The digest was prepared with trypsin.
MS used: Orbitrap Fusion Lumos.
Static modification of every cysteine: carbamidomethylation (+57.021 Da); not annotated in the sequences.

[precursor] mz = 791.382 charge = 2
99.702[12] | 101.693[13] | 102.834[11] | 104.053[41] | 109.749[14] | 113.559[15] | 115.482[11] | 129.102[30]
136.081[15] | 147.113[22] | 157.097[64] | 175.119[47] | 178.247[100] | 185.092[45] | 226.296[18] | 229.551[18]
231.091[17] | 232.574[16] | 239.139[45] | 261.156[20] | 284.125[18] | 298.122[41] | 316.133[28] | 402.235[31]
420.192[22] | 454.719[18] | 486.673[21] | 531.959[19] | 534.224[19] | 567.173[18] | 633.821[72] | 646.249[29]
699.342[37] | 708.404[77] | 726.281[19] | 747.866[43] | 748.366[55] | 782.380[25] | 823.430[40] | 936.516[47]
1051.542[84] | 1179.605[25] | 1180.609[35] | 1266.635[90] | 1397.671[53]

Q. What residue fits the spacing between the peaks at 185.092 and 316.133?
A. Observed 131.041, residue mass 131.040, matched to methionine (M).

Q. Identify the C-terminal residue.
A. R = arginine.

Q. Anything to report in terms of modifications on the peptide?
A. Nope.

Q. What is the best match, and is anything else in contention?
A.
* SPMSQDIDKYIER - 99%

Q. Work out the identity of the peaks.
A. 104.053 [immonium M], 157.097 [a2], 175.119 [y1], 185.092 [b2], 298.122 [b3-H2O], 316.133 [b3], 633.821 [y10++], 646.249 [b6], 699.342 [y11++], 708.404 [y5], 747.866 [y12++], 748.366 [y12++ M+1], 782.380 [precursor-H2O++], 823.430 [y6], 936.516 [y7], 1051.542 [y8], 1179.605 [y9], 1180.609 [y9 M+1], 1266.635 [y10], 1397.671 [y11]

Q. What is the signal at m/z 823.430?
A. m/z 823.430 is y6: the last 6 residues (DKYIER), charge 1+.

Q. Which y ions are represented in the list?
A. y1, y5, y6, y7, y8, y9, y10, y11 and y12.